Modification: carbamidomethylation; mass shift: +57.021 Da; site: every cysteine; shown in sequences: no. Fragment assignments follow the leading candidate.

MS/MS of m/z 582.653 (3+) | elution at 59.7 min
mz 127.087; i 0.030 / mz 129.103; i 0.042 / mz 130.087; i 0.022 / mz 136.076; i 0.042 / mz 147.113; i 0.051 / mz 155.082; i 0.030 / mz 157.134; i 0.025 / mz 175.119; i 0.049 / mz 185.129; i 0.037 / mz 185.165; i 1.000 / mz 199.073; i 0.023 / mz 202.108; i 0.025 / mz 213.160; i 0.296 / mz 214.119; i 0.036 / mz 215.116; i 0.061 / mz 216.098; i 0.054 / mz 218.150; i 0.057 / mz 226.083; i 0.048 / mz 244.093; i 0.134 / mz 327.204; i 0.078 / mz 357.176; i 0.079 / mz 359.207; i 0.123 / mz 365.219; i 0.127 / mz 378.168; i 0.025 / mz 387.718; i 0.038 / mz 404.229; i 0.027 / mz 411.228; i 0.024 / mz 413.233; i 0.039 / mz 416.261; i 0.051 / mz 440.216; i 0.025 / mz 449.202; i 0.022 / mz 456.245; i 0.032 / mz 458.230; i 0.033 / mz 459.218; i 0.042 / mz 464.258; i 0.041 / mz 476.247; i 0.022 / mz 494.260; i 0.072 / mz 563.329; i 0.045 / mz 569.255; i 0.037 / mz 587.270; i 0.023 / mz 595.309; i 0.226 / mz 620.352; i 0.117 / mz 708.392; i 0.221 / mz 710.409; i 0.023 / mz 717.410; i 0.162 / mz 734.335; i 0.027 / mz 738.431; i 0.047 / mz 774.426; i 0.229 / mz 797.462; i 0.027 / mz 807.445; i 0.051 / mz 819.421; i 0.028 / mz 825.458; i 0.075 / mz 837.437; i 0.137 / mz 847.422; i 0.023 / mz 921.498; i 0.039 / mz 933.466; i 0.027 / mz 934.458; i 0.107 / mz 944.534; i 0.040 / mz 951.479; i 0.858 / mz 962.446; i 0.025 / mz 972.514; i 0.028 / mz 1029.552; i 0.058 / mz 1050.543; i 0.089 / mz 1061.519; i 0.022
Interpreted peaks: {"y1": 175.119, "y3": 416.261, "y4": 563.329, "y5": 620.352, "y6": 717.410, "y6++": 359.207, "y7": 774.426, "y7++": 387.718, "y8": 921.498, "b7": 738.431, "b8": 825.458, "b8++": 413.233, "b9": 972.514, "b10": 1029.552, "b8-H2O": 807.445, "b8-H2O++": 404.229, "a8": 797.462, "a9": 944.534}
Potential peptides:
* LGRPLSNSFGPGFLQR (99%)
Formula: C79H124N24O21; Monoisotopic mass: 1744.9373 Da; Bonds covered: 8 of 15; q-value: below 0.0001; Protein match: Plant heme peroxidase family profile domain-containing protein (Esi_0064_0006, D8LR83); Location: 303-318; Protein's organism: Ectocarpus siliculosus; Observed mass: 1744.937 Da; Order not shown by the fragments: L1-N7, L14-Q15

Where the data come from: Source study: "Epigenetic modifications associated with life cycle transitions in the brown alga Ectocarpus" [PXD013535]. The specimen is from Ectocarpus siliculosus. Sample details: strain: Ec32; material: histones from isolated nuclei; extract: acid-extracted histones, SDS-PAGE gel band, protease digest. The digesting enzyme was trypsin. Acquisition details: instrument Q Exactive HF-X, fragmentation HCD.